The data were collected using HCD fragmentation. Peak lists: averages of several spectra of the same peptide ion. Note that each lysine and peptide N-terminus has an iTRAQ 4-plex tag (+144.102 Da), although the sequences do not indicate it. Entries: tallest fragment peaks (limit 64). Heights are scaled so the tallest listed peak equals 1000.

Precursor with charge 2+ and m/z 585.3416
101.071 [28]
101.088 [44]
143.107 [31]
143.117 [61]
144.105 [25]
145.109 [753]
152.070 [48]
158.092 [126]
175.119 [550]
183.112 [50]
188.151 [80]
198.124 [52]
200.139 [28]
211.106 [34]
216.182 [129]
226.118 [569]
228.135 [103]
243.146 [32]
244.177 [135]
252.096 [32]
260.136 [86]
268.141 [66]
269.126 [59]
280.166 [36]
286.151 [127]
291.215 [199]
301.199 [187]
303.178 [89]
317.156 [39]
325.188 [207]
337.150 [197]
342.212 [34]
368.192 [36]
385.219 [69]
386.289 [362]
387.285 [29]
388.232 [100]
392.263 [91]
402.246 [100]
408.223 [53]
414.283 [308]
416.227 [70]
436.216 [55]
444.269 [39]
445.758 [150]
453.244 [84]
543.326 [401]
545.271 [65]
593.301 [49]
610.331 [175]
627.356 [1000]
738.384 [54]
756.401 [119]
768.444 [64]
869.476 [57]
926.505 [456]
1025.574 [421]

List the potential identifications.
VGIEPQVQR
Estimated probability: 0.99

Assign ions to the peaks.
175.119 y1, 303.178 y2, 402.246 y3, 627.356 y5, 756.401 y6, 869.476 y7, 926.505 y8, 244.177 b1, 301.199 b2, 414.283 b3, 543.326 b4, 768.444 b6, 158.092 y1-NH3, 286.151 y2-NH3, 385.219 y3-NH3, 610.331 y5-NH3, 738.384 y6-H2O, 216.182 a1, 386.289 a3, 198.124 PQ-CO internal, 200.139 QV-CO internal, 226.118 PQ internal, 228.135 QV internal, 325.188 PQV internal, 453.244 PQVQ internal, 101.071 imm. Q, 145.109 tag ion

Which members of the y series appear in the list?
y1, y2, y3, y5, y6, y7 and y8.

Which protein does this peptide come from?
Serine protease SPPA, chloroplastic (SPPA, Q9C9C0), residues 248 to 256.

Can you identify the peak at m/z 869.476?
The ion y7 accounts for m/z 869.476: the last 7 residues (IEPQVQR), charge 1+.